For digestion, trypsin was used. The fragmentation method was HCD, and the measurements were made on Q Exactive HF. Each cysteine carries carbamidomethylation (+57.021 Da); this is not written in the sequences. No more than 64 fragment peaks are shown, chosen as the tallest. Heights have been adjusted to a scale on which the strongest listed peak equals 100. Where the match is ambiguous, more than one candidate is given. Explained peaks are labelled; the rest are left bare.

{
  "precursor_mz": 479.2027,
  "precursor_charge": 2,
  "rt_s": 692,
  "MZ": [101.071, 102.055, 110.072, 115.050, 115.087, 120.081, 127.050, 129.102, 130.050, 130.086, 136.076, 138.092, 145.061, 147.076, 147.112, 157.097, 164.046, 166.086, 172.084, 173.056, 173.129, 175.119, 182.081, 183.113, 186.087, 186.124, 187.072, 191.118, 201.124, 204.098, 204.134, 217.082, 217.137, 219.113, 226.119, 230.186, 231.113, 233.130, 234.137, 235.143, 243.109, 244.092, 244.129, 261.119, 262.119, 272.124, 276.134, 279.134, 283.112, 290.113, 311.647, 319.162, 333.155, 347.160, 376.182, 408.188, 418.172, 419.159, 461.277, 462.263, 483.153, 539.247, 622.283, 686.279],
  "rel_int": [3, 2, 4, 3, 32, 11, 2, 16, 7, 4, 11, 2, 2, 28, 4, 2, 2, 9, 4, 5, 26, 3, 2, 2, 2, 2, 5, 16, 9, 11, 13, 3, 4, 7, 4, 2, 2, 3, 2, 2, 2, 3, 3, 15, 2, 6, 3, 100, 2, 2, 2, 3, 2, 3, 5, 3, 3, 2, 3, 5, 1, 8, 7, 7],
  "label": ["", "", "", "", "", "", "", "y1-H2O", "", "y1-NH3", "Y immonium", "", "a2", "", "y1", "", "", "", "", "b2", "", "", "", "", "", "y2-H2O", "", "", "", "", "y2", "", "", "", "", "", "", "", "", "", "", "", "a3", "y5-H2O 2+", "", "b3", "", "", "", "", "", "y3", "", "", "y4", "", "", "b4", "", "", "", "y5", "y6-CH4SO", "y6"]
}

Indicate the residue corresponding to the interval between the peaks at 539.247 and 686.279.
Gap 147.032: methionine (M) with oxidation, residue mass 147.035.

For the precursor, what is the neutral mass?
Take the m/z, subtract 1.00728, multiply what remains by 2, and you get 956.391 Da.

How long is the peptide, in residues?
Residue count: 9.

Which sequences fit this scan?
{"DGVM[Oxidation]YGDGK": "99%"}

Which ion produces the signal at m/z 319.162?
That's y3 at m/z 319.162, in other words the last 3 residues (DGK), charge 1+.

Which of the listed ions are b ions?
b2, b3 and b4.

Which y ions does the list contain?
y1, y2, y3, y4, y5 and y6.

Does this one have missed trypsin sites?
Missed sites: 0.